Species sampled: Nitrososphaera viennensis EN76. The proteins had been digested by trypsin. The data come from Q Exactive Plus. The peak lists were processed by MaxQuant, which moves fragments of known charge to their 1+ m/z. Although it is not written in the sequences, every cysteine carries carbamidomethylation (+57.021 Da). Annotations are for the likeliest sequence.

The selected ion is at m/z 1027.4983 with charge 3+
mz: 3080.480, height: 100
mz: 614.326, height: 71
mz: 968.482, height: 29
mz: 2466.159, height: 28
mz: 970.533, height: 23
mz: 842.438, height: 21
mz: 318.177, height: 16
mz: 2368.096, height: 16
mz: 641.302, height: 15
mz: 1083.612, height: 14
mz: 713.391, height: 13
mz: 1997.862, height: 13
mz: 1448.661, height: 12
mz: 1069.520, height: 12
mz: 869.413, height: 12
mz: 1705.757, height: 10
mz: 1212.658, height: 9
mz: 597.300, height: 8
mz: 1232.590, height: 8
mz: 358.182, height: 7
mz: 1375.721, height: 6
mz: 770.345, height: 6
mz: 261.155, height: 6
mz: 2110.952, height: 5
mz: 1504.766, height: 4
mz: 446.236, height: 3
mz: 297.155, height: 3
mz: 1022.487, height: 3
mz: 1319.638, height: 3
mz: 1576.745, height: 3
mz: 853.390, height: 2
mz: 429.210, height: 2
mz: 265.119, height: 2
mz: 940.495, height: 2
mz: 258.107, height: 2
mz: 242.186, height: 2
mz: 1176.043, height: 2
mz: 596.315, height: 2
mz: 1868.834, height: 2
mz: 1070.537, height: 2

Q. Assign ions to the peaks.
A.
261.16  y2
318.18  y3
446.24  y4
614.33  y6
713.39  y7
842.44  y8
970.53  y9
1083.61  y10
1212.66  y11
1375.72  y12
1504.77  y13
358.18  b3
641.30  b6
770.35  b7
869.41  b8
968.48  b9
1069.52  b10
1232.59  b11
1319.64  b12
1448.66  b13
1576.75  b14
1705.76  b15
853.39  b15^2+
1868.83  b16
1997.86  b17
2110.95  b18
2368.10  b20
429.21  y4-NH3
597.30  y6-NH3
1176.04  b20-NH3^2+
3080.48  p
242.19  internal LK
258.11  internal EQ
265.12  internal TY
297.16  internal PAQ

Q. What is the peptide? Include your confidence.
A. SNRPADEVVTYSEQEYELKEVPAQGNK [99%]